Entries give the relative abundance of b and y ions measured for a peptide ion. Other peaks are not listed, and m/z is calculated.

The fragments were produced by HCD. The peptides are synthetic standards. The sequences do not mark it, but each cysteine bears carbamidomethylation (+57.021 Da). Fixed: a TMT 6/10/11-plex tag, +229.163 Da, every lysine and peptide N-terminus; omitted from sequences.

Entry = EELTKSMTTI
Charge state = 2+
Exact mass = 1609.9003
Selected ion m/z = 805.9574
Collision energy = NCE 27
MZ|RA|assignment
233.150|2|y2
359.213|19|b1
488.255|20|b2
530.326|32|b5²⁺
573.842|14|b6²⁺
601.339|12|b3
639.362|55|b7²⁺
689.886|82|b8²⁺
702.387|9|b4
740.410|100|b9²⁺
909.528|6|y6
1010.575|11|y7
1123.659|12|y8
1252.702|9|y9

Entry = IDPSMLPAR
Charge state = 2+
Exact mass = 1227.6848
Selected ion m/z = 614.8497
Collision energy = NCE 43
MZ|RA|assignment
175.119|26|y1
343.209|11|y3
343.254|12|b1
456.293|3|y4
458.281|55|b2
555.334|2|b3
587.333|3|y5
642.366|16|b4
674.365|2|y6
771.418|100|y7
773.406|19|b5
886.491|9|b6

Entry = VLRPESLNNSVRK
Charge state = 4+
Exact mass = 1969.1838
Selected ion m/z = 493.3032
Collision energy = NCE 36
MZ|RA|assignment
299.716|55|b3²⁺
316.226|5|y3²⁺
329.239|37|b1
359.742|6|y4²⁺
376.276|68|y1
412.763|24|b5²⁺
416.764|5|y5²⁺
456.279|24|b6²⁺
458.263|19|y10³⁺
473.785|24|y6²⁺
510.297|6|y11³⁺
512.821|16|b7²⁺
530.327|32|y7²⁺
532.312|13|b12³⁺
547.991|21|y12³⁺
569.843|53|b8²⁺
573.843|79|y8²⁺
626.864|55|b9²⁺
638.365|37|y9²⁺
670.380|34|b10²⁺
686.891|100|y10²⁺
719.914|8|b11²⁺

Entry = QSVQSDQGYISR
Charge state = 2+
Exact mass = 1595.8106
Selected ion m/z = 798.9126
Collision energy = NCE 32
MZ|RA|assignment
175.119|23|y1
262.151|7|y2
358.229|44|b1
375.235|5|y3
445.261|24|b2
538.298|3|y4
544.329|23|b3
595.320|6|y5
672.388|20|b4
723.378|100|y6
759.420|7|b5
838.405|5|y7
874.447|80|b6
925.437|12|y8
1002.505|7|b7
1053.496|16|y9
1059.527|15|b8
1152.564|10|y10
1222.590|13|b9
1239.596|27|y11
1335.674|5|b10
1422.706|7|b11

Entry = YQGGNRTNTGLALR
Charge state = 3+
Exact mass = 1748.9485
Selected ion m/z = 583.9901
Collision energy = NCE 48
MZ|RA|assignment
175.119|100|y1
288.203|8|y2
359.240|13|y3
393.234|26|b1
453.243|2|b6²⁺
472.324|5|y4
503.767|1|b7²⁺
521.292|13|b2
529.346|13|y5
560.788|5|b8²⁺
578.314|8|b3
611.312|3|b9²⁺
615.339|1|y12²⁺
630.393|8|y6
635.335|8|b4
639.823|14|b10²⁺
679.368|1|y13²⁺
696.365|4|b11²⁺
744.436|7|y7
749.378|6|b5
788.426|1|b13²⁺
845.484|6|y8
1278.639|1|b10

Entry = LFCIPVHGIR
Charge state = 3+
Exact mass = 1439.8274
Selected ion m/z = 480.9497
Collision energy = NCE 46
MZ|RA|assignment
175.119|27|y1
241.645|13|y4²⁺
288.203|3|y2
343.254|100|b1
345.224|22|y3
482.283|26|y4
490.323|72|b2
581.352|11|y5
650.353|38|b3
678.405|25|y6
763.437|4|b4

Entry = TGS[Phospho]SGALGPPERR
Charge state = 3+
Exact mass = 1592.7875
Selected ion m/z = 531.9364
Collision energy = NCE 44
MZ|RA|assignment
166.114|49|y2²⁺
175.119|100|y1
279.161|8|y4²⁺
327.688|21|y5²⁺
331.218|30|b1
356.198|22|y6²⁺
388.239|10|b2
412.741|7|y7²⁺
448.259|3|y8²⁺
460.263|2|y3
476.770|2|y9²⁺
520.286|3|y10²⁺
557.315|12|y4
654.368|12|y5
699.291|7|b5
711.390|11|y6
770.328|5|b6
824.474|2|y7

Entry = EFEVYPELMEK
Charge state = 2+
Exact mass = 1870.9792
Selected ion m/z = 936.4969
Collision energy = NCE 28
MZ|RA|assignment
359.213|31|b1
376.276|34|y1
505.318|15|y2
506.281|15|b2
569.804|2|y7²⁺
635.324|50|b3
636.359|17|y3
734.392|72|b4
749.443|14|y4
878.485|3|y5
897.456|84|b5
975.538|100|y6
1123.551|12|b7
1138.602|48|y7
1236.635|8|b8
1237.670|23|y8
1366.713|11|y9
1496.718|8|b10
1513.781|14|y10

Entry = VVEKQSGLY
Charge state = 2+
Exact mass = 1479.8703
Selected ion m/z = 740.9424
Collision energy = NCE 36
MZ|RA|assignment
329.239|71|b1
428.307|36|b2
457.807|27|b4²⁺
521.837|49|b5²⁺
557.350|41|b3
565.353|52|b6²⁺
593.863|100|b7²⁺
650.405|40|b8²⁺
924.535|43|y6
1042.666|8|b5
1053.578|40|y7
1152.646|79|y8

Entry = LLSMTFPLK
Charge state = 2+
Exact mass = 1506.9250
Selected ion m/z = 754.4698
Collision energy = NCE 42
MZ|RA|assignment
343.254|78|b1
376.276|65|y1
456.338|42|b2
489.360|9|y2
543.370|44|b3
586.413|100|y3
674.411|25|b4
733.481|21|y4
775.459|35|b5
834.529|9|y5
922.527|13|b6
965.569|4|y6
1019.580|1|b7
1052.601|7|y7
1132.664|2|b8
1165.685|4|y8